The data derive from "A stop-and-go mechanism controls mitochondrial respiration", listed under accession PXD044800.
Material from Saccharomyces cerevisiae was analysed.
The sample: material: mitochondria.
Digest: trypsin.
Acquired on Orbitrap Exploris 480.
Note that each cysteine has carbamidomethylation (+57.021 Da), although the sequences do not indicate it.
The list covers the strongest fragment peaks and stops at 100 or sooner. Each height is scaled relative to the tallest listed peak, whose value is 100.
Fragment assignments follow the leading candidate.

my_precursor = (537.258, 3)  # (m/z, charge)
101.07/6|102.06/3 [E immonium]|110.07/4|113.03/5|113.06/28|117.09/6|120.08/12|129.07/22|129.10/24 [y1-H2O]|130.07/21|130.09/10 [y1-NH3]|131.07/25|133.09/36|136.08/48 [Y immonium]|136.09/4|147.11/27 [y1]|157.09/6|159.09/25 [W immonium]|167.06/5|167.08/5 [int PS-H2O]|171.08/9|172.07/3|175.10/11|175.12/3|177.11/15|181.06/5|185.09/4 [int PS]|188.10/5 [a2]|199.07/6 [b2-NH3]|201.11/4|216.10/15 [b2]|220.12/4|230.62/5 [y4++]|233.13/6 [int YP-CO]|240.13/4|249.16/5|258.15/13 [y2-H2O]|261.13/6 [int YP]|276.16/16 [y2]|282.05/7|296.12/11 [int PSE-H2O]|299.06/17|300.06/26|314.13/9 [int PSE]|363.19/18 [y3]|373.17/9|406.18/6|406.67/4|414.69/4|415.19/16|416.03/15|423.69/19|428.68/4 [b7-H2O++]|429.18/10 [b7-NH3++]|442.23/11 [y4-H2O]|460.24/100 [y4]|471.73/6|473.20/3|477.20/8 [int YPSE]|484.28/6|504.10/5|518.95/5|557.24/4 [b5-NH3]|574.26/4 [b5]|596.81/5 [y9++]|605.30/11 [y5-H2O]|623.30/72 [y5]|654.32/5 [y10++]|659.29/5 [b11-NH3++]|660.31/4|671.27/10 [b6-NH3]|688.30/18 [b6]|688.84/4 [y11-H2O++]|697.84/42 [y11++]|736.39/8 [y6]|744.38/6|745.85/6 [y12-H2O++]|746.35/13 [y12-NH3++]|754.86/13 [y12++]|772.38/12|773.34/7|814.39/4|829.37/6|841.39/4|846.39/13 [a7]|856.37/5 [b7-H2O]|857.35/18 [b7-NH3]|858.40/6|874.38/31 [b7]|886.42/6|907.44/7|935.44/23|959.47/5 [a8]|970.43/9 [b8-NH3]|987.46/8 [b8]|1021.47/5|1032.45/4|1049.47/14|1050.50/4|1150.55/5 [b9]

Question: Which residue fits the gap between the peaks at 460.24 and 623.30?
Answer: The gap amounts to 163.06; the matching residue is tyrosine (Y) at residue mass 163.06.

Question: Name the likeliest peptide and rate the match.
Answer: {"TNSDRNWIYPSEK": 0.99}

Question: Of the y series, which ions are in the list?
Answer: y1, y2, y3, y4, y5, y6, y9, y10, y11 and y12.